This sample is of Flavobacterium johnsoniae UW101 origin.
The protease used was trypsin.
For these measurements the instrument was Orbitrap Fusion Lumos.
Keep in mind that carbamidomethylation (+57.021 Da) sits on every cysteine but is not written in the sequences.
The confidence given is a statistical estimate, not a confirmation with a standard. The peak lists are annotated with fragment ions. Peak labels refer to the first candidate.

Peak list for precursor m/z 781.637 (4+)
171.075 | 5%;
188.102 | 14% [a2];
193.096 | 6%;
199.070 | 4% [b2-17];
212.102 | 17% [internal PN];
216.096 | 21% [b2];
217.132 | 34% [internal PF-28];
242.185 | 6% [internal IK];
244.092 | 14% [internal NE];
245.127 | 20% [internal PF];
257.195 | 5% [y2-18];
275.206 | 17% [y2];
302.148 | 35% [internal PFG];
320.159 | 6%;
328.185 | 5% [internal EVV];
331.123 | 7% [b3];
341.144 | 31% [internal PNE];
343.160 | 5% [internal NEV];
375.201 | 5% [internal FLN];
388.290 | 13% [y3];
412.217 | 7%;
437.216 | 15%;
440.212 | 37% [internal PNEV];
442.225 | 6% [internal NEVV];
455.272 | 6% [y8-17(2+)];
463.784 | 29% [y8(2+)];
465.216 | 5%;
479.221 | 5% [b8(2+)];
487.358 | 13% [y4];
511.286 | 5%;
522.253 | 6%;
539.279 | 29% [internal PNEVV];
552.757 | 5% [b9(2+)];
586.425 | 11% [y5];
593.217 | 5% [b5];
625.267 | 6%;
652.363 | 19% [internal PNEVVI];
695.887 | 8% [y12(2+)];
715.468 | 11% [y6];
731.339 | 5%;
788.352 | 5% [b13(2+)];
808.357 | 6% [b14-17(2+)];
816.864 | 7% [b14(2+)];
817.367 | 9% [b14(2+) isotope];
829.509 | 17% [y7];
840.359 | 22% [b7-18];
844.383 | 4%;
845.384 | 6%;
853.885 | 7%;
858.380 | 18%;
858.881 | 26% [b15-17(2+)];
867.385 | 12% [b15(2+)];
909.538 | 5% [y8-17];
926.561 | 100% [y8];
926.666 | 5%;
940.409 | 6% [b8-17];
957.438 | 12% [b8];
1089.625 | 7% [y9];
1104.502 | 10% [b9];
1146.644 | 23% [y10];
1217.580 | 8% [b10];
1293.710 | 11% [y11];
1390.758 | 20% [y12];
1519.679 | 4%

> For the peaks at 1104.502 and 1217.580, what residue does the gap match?
A gap of 113.078 fits leucine or isoleucine (L/I), residue mass 113.084.

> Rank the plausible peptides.
NTDFDKHVFLNEDGTPFGYPNEVVIKK (very strong)

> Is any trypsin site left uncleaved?
Missed after K6 and K26; count 2.

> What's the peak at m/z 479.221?
m/z 479.221 is identified as b8(2+), representing the first 8 residues (NTDFDKHV), charge 2+.

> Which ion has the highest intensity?
m/z 926.561 represents y8, namely the last 8 residues (PNEVVIKK), charge 1+.